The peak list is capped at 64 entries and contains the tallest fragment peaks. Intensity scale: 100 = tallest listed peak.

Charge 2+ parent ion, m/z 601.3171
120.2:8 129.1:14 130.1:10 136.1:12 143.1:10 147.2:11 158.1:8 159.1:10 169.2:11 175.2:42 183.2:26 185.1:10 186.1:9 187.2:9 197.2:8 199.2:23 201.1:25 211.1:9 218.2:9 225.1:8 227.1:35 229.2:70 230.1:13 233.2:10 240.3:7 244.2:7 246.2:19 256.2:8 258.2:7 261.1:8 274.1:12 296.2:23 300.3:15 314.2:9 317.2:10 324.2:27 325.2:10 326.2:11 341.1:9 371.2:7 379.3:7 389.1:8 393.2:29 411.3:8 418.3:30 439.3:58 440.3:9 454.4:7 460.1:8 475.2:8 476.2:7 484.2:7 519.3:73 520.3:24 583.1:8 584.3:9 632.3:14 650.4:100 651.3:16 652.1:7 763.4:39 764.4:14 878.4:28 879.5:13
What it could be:
  [Gln->pyro-Glu]-QVLDLMTTAAR - 99%
Modified residues: cyclisation to pyroglutamate on the N-terminus
Elemental formula: C51H88N14O17S
Calculated mass: 1200.6173 Da
Precursor error: +2.0 ppm
Organism: Mus musculus
Precursor neutral mass: 1200.620 Da
Order not shown by the fragments: Q1-V2
Identified fragments: 650.4 y6, 519.3 y5, 229.2 y2-NH3, 439.3 b4, 175.2 y1, 763.4 y7, 418.3 y4, 878.4 y8, 324.2 b3, 183.2 a2, 520.3 y5 iso1, 296.2 a3, 246.2 y2, 651.3 y6 iso1, 632.3 y6-H2O, 764.4 y7 iso1, 879.5 y8 iso1, 317.2 y3, 211.1 b2, 440.3 b4 iso1, 158.1 y1-NH3, 411.3 a4

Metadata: Species: Mus musculus. Sample conditions: material: spinal cord lysate; extract: SDS-PAGE gel slice, in-gel trypsin digest. The peptides were measured on Orbitrap Fusion Lumos. Fragment masses are of low resolution, good to about 0.5 m/z.